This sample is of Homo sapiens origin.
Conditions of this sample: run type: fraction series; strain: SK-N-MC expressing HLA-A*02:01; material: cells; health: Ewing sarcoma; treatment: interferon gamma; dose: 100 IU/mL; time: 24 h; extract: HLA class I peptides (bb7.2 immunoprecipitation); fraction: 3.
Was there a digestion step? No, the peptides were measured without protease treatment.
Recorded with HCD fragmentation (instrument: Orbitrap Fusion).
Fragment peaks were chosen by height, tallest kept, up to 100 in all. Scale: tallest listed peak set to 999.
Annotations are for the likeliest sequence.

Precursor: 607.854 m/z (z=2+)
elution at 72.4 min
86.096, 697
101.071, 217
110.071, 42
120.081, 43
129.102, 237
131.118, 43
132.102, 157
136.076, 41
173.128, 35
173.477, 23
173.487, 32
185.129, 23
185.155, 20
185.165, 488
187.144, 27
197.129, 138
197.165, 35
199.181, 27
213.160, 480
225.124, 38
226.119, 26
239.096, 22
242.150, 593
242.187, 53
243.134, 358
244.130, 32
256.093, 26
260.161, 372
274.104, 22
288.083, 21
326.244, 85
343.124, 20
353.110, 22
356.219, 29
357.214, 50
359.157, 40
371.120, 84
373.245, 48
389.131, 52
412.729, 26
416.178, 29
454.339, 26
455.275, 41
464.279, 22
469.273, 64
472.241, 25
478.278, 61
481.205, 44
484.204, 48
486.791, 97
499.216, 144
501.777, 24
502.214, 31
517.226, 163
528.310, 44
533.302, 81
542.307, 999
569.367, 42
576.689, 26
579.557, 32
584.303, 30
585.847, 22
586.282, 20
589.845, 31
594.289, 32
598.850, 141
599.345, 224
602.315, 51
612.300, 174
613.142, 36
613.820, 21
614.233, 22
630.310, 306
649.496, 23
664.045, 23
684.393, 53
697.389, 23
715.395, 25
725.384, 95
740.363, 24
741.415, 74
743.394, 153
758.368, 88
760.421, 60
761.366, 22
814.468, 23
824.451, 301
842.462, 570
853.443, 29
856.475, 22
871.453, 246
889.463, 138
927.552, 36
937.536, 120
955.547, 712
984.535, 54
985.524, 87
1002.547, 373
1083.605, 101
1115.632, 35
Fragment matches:
  132.102 y1
  260.161 y2
  373.245 y3
  761.366 y7
  889.463 y8
  1002.547 y9
  501.777 y9²⁺
  1115.632 y10
  213.160 b2
  326.244 b3
  454.339 b4
  569.367 b5
  684.393 b6
  741.415 b7
  842.462 b8
  955.547 b9
  478.278 b9²⁺
  1083.605 b10
  542.307 b10²⁺
  242.150 y2-H2O
  243.134 y2-NH3
  356.219 y3-NH3
  871.453 y8-H2O
  984.535 y9-H2O
  985.524 y9-NH3
  824.451 b8-H2O
  412.729 b8-H2O²⁺
  937.536 b9-H2O
  469.273 b9-H2O²⁺
  533.302 b10-H2O²⁺
  185.165 a2
  814.468 a8
  927.552 a9
  598.850 precursor-H2O²⁺
  599.345 precursor-NH3²⁺
  242.187 internal-IK
  244.130 internal-KD
  256.093 internal-DGT-H2O
  274.104 internal-DGT
  288.083 internal-DDG
  357.214 internal-IKD
  359.157 internal-KDD
  389.131 internal-DDGT
  416.178 internal-KDDG
  472.241 internal-IKDD
  86.096 Imm-L/I
  101.071 Imm-Q
Match: VLIKDDGTLQL
Reliability: 0.99
Modified residues: none | Chemical formula: C54H95N13O18 | Calculated mass: 1213.6918 Da | Intensity explained: 74% | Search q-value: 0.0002 | Protein's organism: Homo sapiens | Observed mass: 1213.693 Da